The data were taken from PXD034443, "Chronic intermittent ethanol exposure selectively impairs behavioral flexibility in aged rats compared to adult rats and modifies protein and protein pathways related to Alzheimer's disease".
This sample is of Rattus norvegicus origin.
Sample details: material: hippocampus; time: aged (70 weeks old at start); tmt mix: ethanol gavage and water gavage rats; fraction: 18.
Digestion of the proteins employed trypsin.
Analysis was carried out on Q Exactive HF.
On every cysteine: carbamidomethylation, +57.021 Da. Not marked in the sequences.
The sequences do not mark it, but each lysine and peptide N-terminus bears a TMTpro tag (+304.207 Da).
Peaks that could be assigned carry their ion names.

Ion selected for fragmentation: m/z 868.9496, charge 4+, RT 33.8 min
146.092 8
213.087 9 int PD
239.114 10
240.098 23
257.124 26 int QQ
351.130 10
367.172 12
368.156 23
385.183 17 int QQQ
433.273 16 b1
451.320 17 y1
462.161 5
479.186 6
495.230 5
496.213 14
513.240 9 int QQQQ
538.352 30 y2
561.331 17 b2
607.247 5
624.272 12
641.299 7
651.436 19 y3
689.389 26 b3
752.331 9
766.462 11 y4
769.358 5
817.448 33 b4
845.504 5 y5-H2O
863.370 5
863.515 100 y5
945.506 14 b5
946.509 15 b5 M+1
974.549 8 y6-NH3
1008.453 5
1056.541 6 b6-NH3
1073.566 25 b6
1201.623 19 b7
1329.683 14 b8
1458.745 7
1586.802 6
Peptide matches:
1. QQQQQQQQQQQQQQQQQQPDLSK | near certain, 99%
PTMs: only the fixed ones
Formula: C130[13C]14H236N44[15N]4O51
Explained intensity: 71%